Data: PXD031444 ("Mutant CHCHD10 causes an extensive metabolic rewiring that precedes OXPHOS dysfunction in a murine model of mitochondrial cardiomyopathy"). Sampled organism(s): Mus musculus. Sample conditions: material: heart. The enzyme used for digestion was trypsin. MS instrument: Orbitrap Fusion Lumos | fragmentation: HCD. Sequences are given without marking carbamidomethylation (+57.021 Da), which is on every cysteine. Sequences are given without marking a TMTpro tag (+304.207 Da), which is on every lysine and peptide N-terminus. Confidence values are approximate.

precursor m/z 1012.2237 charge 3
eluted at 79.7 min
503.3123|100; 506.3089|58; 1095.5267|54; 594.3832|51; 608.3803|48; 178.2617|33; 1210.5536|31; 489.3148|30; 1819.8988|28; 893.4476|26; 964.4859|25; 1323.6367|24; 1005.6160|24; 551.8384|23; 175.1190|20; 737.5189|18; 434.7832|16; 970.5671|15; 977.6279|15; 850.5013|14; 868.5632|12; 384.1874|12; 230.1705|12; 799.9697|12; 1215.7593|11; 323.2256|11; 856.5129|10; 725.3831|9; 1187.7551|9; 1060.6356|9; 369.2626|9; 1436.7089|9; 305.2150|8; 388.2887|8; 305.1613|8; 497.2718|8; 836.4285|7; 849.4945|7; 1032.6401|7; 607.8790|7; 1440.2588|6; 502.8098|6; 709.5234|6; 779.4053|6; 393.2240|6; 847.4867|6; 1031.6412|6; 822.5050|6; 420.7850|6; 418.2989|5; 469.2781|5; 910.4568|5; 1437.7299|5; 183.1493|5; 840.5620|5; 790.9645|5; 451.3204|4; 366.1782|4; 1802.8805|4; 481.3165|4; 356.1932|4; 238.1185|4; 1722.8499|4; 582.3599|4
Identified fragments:
- y1, 175.1190
- y3, 393.2240
- y4, 506.3089
- y7, 779.4053
- y8, 836.4285
- y9, 893.4476
- y10, 964.4859
- y11, 1095.5267
- y12, 1210.5536
- y13, 1323.6367
- y14, 1436.7089
- y17, 1722.8499
- y18, 1819.8988
- y18^2, 910.4568
- b1, 737.5189
- b1^2, 369.2626
- b2, 868.5632
- b2^2, 434.7832
- b3, 1005.6160
- b3^2, 503.3123
- b4^2, 551.8384
- b5, 1215.7593
- b5^2, 608.3803
- b9^2, 799.9697
- b10^2, 856.5129
- b12^2, 970.5671
- y2-17, 305.1613
- y18-17, 1802.8805
- b9-18^2, 790.9645
- a1, 709.5234
- a2, 840.5620
- a3, 977.6279
- a5, 1187.7551
- int(PGTQ), 384.1874
- int(PGTQL), 497.2718
- cleaved tag, 305.2150
Possible peptides:
1) KMHPLPGTQLLDMAGGTGDIAFR [0.99]
Monoisotopic mass: 3033.6389 Da; Precursor mass error: +3.4 ppm; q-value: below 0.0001